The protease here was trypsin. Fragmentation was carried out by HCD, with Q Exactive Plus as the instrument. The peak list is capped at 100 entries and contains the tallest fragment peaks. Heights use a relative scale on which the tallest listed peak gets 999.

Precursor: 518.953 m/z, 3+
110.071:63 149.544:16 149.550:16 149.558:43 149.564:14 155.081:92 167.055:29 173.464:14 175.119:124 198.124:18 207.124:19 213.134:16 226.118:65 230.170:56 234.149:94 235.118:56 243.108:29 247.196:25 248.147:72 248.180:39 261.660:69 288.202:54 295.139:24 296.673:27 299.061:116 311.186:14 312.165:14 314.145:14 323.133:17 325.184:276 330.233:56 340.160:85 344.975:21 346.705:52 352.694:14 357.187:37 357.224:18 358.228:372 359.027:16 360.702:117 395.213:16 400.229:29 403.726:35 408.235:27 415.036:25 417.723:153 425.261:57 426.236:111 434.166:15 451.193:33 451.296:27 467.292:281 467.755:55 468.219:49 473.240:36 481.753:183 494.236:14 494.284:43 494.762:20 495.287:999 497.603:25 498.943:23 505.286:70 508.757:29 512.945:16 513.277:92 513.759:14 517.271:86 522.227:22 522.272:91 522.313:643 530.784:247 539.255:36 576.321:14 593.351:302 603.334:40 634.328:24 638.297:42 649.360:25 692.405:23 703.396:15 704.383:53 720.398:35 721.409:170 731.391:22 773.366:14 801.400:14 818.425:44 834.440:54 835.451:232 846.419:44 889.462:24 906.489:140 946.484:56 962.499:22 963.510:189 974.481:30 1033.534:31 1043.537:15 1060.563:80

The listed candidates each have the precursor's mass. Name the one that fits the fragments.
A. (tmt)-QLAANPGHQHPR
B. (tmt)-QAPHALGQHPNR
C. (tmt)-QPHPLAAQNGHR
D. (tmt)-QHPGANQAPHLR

D fits best. Count of matched b and y ions: 2 for A, 2 for B, 4 for C and 28 for D.

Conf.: almost certain, 99%
Fragment assignments:
495.287,b2
522.313,y4
358.228,b1
593.351,y5
467.292,a2
325.184,b4(2+)
530.784,y10(2+)
835.451,y7
963.510,y9
481.753,b7(2+)
721.409,y6
417.723,b6(2+)
906.489,y8
175.119,y1
360.702,b5(2+)
155.081,int PG
513.277,parent-NH3(3+)
522.272,y10-NH3(2+)
517.271,b8(2+)
340.160,int PGAN
1060.563,y10
248.147,b2(2+)
505.286,y4-NH3
261.660,y4(2+)
226.118,int PGA
110.071,immonium H
425.261,y3
230.170,cleaved tag
946.484,y9-NH3
330.233,a1
235.118,int HP
834.440,b6
288.202,y2
704.383,y6-NH3
468.219,int PGANQ
818.425,y7-NH3
473.240,b7-NH3(2+)
539.255,int PGANQA
720.398,b5
1033.534,b8
243.108,int NQ
508.757,b8-NH3(2+)
408.235,y3-NH3
296.673,b3(2+)
649.360,b4
889.462,y8-NH3
634.328,b10(2+)
692.405,a5
962.499,b7
207.124,int HP-CO
512.945,parent-H2O(3+)
213.134,y3(2+)
1043.537,y10-NH3
576.321,y5-NH3
352.694,y6-NH3(2+)
314.145,int ANQ